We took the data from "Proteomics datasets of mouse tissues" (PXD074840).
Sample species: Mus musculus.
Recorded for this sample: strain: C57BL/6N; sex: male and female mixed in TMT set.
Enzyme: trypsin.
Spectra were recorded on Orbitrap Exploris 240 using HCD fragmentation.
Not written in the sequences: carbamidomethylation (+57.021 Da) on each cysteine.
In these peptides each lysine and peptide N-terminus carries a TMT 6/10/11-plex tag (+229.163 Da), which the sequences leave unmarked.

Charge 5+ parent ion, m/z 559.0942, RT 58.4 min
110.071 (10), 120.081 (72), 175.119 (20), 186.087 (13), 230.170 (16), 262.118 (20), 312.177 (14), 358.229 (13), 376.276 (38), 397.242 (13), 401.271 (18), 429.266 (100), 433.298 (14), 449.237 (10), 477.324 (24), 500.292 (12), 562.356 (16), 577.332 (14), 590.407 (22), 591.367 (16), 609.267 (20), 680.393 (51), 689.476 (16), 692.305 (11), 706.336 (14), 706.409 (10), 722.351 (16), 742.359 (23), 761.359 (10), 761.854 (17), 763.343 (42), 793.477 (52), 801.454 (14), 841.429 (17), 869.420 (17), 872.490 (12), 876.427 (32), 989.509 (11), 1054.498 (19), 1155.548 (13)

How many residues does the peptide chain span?
It contains 25 residues.

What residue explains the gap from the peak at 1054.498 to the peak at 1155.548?
A gap of 101.050 fits threonine (T), residue mass 101.048.

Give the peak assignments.
110.07 = H immonium, 120.08 = F immonium, 175.12 = y1, 186.09 = internal QG, 230.17 = whole tag, 262.12 = internal FN, 312.18 = y2, 358.23 = b2, 401.27 = a3, 429.27 = b3, 449.24 = y3, 609.27 = y4, 680.39 = b6, 706.34 = y13 2+, 722.35 = y5, 761.36 = y14-H2O 2+, 761.85 = y14-NH3 2+, 793.48 = b7, 869.42 = y6, 1054.50 = y8, 1155.55 = y9

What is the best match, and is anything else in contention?
1) AGAPPGLFNVVQGGAATGQFLCHHR - very high, 99%

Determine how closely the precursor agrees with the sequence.
The m/z calculates to 559.0941, so the error is +0.2 ppm.